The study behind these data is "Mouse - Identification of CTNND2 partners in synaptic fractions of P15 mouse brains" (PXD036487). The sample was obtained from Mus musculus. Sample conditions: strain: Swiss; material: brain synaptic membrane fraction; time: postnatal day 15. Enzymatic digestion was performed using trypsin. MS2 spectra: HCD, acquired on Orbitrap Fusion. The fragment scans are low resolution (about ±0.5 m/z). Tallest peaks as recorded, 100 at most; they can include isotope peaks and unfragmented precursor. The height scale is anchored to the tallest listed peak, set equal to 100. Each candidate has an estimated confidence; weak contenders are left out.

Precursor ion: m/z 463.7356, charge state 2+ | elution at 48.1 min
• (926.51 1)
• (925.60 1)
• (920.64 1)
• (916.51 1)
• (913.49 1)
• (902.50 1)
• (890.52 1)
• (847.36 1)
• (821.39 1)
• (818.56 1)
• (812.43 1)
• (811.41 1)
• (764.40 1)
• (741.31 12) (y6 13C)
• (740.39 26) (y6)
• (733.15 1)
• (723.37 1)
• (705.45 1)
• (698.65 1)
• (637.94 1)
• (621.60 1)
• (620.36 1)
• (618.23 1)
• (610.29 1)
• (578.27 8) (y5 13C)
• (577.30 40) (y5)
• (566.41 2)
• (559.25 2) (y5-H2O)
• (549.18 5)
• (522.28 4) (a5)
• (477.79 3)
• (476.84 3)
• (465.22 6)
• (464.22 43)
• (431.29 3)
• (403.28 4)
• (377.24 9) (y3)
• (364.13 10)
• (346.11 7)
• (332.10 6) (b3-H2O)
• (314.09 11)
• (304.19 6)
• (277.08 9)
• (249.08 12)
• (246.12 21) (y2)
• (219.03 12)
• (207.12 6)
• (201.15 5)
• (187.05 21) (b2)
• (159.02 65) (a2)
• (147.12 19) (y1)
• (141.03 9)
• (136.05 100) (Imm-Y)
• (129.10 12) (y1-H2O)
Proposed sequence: DAYLSMVK [very high, 99%]
Modified residues: none
Monoisotopic mass: 925.4579 Da
Precursor error: -1.4 ppm
Bond coverage: 5 of 7
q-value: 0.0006
From protein: A-kinase anchor protein SPHKAP (Sphkap, Q6NSW3)
Position in protein: 341-348
Order not shown by the fragments: D1-A2, L4-S5